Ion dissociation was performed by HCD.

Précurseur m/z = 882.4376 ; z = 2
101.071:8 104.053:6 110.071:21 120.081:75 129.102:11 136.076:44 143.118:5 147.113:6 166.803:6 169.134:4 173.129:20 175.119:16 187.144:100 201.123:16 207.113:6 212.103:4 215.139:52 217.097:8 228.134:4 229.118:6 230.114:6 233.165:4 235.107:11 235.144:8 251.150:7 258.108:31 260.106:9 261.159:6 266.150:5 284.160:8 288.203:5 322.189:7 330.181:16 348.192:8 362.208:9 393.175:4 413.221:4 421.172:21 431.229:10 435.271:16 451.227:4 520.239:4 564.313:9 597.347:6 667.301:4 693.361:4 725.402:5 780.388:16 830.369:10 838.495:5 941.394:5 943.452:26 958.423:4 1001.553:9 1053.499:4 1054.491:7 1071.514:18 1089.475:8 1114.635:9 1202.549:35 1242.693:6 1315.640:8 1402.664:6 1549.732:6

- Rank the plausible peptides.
  TLFSLMQYSEEFRI
ID confidence: almost certain

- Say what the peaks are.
  * 288.20 = y(2)
* 435.27 = y(3)
* 564.31 = y(4)
* 780.39 = y(6)
* 943.45 = y(7)
* 1202.55 = y(9)
* 1315.64 = y(10)
* 1402.66 = y(11)
* 1549.73 = y(12)
* 215.14 = b(2)
* 362.21 = b(3)
* 693.36 = b(6)
* 1071.51 = b(9)
* 431.23 = b(4)-H2O
* 1053.50 = b(9)-H2O
* 1054.49 = b(9)-NH3
* 187.14 = a(2)
* 173.13 = internal-SL-CO
* 201.12 = internal-SL
* 207.11 = internal-FS-CO
* 217.10 = internal-FS-H2O
* 233.17 = internal-LF-CO
* 235.11 = internal-FS
* 260.11 = internal-MQ
* 261.16 = internal-LF
* 330.18 = internal-LFS-H2O
* 348.19 = internal-LFS
* 101.07 = imm(Q)
* 104.05 = imm(M)
* 120.08 = imm(F)
* 136.08 = imm(Y)

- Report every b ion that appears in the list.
  b2, b3, b6 and b9.